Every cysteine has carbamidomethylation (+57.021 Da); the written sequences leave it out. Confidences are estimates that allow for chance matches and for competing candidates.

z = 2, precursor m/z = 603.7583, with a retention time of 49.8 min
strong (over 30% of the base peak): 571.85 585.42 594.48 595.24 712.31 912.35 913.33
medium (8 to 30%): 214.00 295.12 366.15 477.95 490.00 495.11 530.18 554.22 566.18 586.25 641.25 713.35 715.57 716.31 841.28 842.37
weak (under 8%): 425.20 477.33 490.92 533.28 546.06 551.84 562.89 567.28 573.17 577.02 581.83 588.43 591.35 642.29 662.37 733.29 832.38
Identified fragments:
912.35 → y8
594.48 → parent-H2O²⁺
913.33 → y8 iso1
712.31 → y6
641.25 → y5
295.12 → b2
841.28 → y7
495.11 → b4
566.18 → b5
530.18 → y9²⁺
554.22 → y4
366.15 → b3
842.37 → y7 iso1
713.35 → y6 iso1
425.20 → y3
642.29 → y5 iso1
567.28 → b5 iso1
Candidate: FM[Oxidation]AEASESYR (99%)
PTMs: oxidation on M2
Chemical formula: C51H75N13O19S
Monoisotopic mass: 1205.5023 Da
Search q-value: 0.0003
Protein match: Breast cancer anti-estrogen resistance protein 3 homolog (Bcar3, Q9QZK2)
Species: Mus musculus
Neutral mass: 1205.502 Da
Stretches of unproven order: S8-R10

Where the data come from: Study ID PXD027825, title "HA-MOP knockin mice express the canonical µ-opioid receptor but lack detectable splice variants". The material is from Mus musculus. Experimental condition: material: brain HA immunoprecipitate, HA-MOP gel band; genotype: HA-MOP knock-in (HA-tagged Oprm1); treatment: etonitazene; dose: 30 µg/kg i.p; time: 30 min; extract: anti-HA immunoprecipitation, in-gel tryptic digest. Digest: trypsin. Instrument: LTQ Orbitrap Velos (fragmentation by CID). Fragment tolerance: 0.5 m/z.